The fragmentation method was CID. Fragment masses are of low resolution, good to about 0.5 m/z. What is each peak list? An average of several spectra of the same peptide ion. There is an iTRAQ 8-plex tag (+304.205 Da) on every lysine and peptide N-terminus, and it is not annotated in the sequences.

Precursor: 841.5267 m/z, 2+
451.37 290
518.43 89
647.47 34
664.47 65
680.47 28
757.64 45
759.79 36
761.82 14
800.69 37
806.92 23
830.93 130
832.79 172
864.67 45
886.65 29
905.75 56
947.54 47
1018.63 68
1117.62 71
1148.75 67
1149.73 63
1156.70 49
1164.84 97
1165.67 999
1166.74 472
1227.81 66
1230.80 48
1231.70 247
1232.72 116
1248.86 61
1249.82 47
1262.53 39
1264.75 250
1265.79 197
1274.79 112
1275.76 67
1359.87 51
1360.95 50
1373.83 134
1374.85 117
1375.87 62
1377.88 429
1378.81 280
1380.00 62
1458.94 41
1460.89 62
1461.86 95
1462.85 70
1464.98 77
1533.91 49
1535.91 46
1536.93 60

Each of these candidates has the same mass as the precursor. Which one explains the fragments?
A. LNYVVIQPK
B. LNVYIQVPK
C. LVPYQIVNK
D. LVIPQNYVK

Candidate C.

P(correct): 99%
Peaks accounted for:
451.37: y1+
647.47: y3-NH3+
664.47: y3+
832.79: p-H2O++
1018.63: b6+
1117.62: b7+
1148.75: y7-NH3+
1165.67: y7+
1166.74: y7+ isotope
1231.70: b8+
1232.72: b8+ isotope
1264.75: y8+
1265.79: y8+ isotope